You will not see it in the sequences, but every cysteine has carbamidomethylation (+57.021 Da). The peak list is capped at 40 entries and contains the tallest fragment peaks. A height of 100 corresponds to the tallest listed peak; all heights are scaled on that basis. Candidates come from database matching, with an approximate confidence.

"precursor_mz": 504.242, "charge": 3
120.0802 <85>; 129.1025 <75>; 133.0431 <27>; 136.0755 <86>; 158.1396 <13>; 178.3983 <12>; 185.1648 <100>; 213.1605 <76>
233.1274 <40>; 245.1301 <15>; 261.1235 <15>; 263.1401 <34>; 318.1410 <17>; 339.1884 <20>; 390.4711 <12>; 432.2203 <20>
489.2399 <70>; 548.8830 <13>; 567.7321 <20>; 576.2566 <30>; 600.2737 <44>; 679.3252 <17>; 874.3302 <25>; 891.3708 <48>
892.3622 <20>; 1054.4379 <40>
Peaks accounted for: a2 = 185.1648, immonium Y = 136.0755, immonium F = 120.0802, b2 = 213.1605, y1-H2O = 129.1025, y5 = 489.2399, y9 = 891.3708, y6-NH3 = 600.2737, internal-PY-CO = 233.1274, y10 = 1054.4379, y11(2+) = 576.2566, immonium C(cam) = 133.0431, y9-NH3 = 874.3302, y4 = 432.2203, y11-NH3(2+) = 567.7321, internal-PY = 261.1235, internal-FP = 245.1301
Candidates: {"VLFPYGGCQGNGNK": 0.90}
Mods: only the fixed ones
Cleavages seen: 6 of 13
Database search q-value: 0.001
Source protein: Protein AMBP (AMBP, P02760)
Taxon: Homo sapiens
Precursor neutral mass: 1509.704 Da
Termini: one end was not made by the enzyme
Residues whose order the peaks leave open: V1-L2, G6-Q9, N11-K14

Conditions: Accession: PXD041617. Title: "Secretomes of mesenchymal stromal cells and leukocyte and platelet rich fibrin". Organism of origin: Homo sapiens. Protease used: trypsin. Peptides were fragmented with HCD and the spectra were recorded on LTQ Orbitrap Elite.